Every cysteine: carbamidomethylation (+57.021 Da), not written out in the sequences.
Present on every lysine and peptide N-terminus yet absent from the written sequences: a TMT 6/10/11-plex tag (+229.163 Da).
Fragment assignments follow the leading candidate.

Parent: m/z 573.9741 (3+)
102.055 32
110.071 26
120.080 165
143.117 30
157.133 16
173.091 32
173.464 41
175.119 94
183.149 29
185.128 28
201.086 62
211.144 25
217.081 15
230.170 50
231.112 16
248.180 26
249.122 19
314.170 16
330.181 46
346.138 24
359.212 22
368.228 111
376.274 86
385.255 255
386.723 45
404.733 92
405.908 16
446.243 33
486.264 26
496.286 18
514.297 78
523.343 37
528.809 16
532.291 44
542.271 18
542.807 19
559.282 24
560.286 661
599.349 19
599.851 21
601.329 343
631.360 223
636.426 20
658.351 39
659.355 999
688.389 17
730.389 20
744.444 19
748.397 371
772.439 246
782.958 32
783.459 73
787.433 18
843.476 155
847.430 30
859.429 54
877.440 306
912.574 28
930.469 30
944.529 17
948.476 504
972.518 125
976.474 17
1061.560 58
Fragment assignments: 102.055 [imm. E] | 120.080 [imm. F] | 157.133 [LA-CO internal] | 173.091 [AE-CO internal] | 175.119 [y1] | 183.149 [PI-CO internal] | 185.128 [LA internal] | 201.086 [AE internal] | 211.144 [PI internal] | 217.081 [SE internal] | 230.170 [intact tag] | 314.170 [LAE internal] | 359.212 [b1] | 368.228 [y3-NH3] | 385.255 [y3] | 446.243 [b2] | 496.286 [y4-H2O] | 514.297 [y4] | 532.291 [a3] | 542.271 [b3-H2O] | 560.286 [b3] | 601.329 [y5] | 631.360 [a4] | 659.355 [b4] | 730.389 [y6-H2O] | 744.444 [a5] | 748.397 [y6] | 772.439 [b5] | 843.476 [b6] | 859.429 [y7-H2O] | 877.440 [y7] | 930.469 [y8-H2O] | 944.529 [a7] | 948.476 [y8] | 972.518 [b7] | 1061.560 [y9]
Match: ESNVLAEFSEPIR (99%)
Mods: only the fixed ones
Precursor error: -2.2 ppm
Matched intensity: 85%
Bond coverage: 11 of 12
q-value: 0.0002
From protein: Nucleoporin NUP145 (NUP145, G0SAK3)
Measured neutral mass: 1718.900 Da

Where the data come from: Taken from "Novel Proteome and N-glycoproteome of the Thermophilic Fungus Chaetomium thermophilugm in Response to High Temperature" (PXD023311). The sample was sourced from Thermochaetoides thermophila. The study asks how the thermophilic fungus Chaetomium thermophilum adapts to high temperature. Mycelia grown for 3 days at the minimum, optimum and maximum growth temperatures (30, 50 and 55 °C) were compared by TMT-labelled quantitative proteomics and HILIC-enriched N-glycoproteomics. Recorded for this sample: strain: CGMCC 3.17990; material: mycelium; medium: CCM medium; time: 3 days growth; temperature: 30, 50 and 55 °C mixed in one TMT set; fraction: 9. Protease used: trypsin. MS instrument: Q Exactive Plus | fragmentation: HCD.